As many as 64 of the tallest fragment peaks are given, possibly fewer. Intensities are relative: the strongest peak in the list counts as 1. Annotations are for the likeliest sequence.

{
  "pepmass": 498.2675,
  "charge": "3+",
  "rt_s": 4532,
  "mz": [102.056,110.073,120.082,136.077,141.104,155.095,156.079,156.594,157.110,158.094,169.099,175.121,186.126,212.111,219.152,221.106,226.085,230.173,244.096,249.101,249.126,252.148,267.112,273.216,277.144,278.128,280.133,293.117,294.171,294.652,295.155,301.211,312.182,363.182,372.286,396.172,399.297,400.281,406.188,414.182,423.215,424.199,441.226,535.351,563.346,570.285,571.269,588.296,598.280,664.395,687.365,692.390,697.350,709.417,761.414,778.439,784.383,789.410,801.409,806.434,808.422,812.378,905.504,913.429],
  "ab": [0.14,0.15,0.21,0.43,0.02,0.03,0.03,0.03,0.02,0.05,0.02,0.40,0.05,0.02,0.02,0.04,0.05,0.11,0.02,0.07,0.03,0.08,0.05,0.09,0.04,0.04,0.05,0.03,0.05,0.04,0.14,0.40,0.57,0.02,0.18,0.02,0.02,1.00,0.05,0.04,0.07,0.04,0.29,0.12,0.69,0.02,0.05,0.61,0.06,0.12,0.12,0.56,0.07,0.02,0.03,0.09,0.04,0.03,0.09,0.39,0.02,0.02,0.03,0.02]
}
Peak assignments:
| m/z | ion |
|---|---|
| 175.12 | y1 +R |
| 312.18 | y2 +H |
| 156.59 | y2^2 |
| 441.23 | y3 +E |
| 588.30 | y4 +F |
| 294.65 | y4^2 |
| 687.37 | y5 +V |
| 801.41 | y6 +N |
| 301.21 | b1 +(tmt)-A |
| 400.28 | b2 +V |
| 563.35 | b3 +Y |
| 692.39 | b4 +E |
| 806.43 | b5 +N |
| 905.50 | b6 +V |
| 157.11 | y1-H2O |
| 158.09 | y1-NH3 |
| 294.17 | y2-H2O |
| 295.16 | y2-NH3 |
| 423.22 | y3-H2O |
| 424.20 | y3-NH3 |
| 212.11 | y3-H2O^2 |
| 570.29 | y4-H2O |
| 571.27 | y4-NH3 |
| 784.38 | y6-NH3 |
| 913.43 | y7-NH3 |
| 789.41 | b5-NH3 |
| 273.22 | a1 |
| 372.29 | a2 |
| 535.35 | a3 |
| 664.40 | a4 |
| 778.44 | a5 |
| 226.09 | int. EN-H2O |
| 244.10 | int. EN |
| 249.10 | int. EH-H2O |
| 267.11 | int. EH |
| 293.12 | int. YE |
| 396.17 | int. FEH-H2O |
| 414.18 | int. FEH |
| 102.06 | imm. E |
| 110.07 | imm. H |
| 120.08 | imm. F |
| 136.08 | imm. Y |
| 230.17 | tag ion |
Possible identities: {"(tmt)-AVYENVFEHR": "near certain, 99%"}
Chemical formula: C65[13C]4H102N17[15N]O19; Theoretical neutral mass: 1491.7673 Da; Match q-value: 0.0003; Protein match: 5'-nucleotidase SurE (surE, B8FYS8); Residues: 180-189; Measured neutral mass: 1491.781 Da

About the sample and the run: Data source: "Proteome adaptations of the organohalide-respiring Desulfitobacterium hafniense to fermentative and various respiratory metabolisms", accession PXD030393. The specimen is from Desulfitobacterium hafniense DCB-2. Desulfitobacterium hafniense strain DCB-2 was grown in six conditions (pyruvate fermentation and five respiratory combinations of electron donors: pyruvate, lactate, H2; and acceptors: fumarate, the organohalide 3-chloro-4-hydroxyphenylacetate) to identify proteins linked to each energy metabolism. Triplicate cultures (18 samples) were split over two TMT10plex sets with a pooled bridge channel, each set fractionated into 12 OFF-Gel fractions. Sample details: strain: DCB-2; material: cells; extract: OFF-Gel peptide fraction; fraction: 05. Digested with trypsin. Instrument = Orbitrap Fusion Lumos; fragmentation = HCD.